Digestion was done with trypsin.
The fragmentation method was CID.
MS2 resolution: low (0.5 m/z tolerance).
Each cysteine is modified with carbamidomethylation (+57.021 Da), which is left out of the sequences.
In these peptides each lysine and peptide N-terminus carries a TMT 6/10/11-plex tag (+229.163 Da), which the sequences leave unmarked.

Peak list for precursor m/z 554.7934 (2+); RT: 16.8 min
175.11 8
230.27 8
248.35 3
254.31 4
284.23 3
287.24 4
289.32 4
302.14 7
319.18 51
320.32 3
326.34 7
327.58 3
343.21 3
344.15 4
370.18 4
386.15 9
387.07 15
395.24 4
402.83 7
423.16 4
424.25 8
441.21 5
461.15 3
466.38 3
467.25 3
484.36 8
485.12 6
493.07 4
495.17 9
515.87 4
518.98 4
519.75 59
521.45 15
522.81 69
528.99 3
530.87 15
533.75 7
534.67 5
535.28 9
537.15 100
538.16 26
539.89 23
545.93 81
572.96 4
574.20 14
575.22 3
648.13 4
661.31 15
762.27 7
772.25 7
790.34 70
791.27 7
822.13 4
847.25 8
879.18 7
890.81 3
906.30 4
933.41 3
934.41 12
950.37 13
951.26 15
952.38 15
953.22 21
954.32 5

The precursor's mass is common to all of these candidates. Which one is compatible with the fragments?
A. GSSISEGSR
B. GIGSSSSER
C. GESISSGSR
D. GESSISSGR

The answer is GSSISEGSR, option A. Ion matches (b and y): 12 for A, 5 for B, 8 for C and 7 for D.

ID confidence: 99%
Annotation:
m/z 175.11: y1 +R
m/z 319.18: y3 +GS
m/z 535.28: y5 +SE
m/z 648.13: y6 +I
m/z 287.24: b1 +G
m/z 461.15: b3 +SS
m/z 574.20: b4 +I
m/z 661.31: b5 +S
m/z 790.34: b6 +E
m/z 847.25: b7 +G
m/z 934.41: b8 +S
m/z 302.14: y3-NH3
m/z 772.25: b6-H2O
m/z 545.93: p-H2O(2+)
m/z 575.22: b4 13C
m/z 791.27: b6 13C